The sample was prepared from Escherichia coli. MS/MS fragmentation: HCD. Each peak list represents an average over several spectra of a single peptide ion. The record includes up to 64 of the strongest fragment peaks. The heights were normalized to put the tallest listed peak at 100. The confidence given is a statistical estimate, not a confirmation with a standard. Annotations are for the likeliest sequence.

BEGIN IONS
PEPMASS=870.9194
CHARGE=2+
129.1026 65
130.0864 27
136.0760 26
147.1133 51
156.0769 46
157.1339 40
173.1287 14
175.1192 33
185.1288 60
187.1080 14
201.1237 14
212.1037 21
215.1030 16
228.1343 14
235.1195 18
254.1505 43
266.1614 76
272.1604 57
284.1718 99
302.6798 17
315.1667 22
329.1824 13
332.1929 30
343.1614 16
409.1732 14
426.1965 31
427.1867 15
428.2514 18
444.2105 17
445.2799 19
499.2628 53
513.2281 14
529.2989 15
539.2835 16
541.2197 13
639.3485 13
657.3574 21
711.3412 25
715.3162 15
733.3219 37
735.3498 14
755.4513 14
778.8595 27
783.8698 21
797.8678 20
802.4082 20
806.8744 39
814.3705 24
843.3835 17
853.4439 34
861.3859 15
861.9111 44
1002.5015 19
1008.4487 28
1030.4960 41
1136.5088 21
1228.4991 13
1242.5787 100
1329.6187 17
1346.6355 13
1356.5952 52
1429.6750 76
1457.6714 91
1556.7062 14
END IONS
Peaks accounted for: b11 at 1242.5787 | y2 at 284.1718 | b13 at 1457.6714 | a13 at 1429.6750 | y2-H2O at 266.1614 | y1-H2O at 129.1026 | b2 at 185.1288 | b3 at 272.1604 | y4 at 499.2628 | y11 at 1356.5952 | y1 at 147.1133 | prec-H2O 2+ at 861.9111 | b3-H2O at 254.1505 | a2 at 157.1339 | y6 at 733.3219 | y8 at 1008.4487 | y13 2+ at 778.8595 | y1-NH3 at 130.0864 | imm. Y at 136.0760 | y14 2+ at 814.3705 | y9 at 1136.5088 | b14 2+ at 797.8678 | b12 at 1329.6187 | y7 at 861.3859 | y6-H2O at 715.3162 | y13 at 1556.7062 | internal SL at 201.1237 | y12 2+ at 735.3498 | internal SL-CO at 173.1287 | internal ASLG at 329.1824
First choice: LASLGYQFQPDSQHK with a sodium ion in place of a proton (+21.982 Da); the site is not settled (very high, 99%)
Organism: Escherichia coli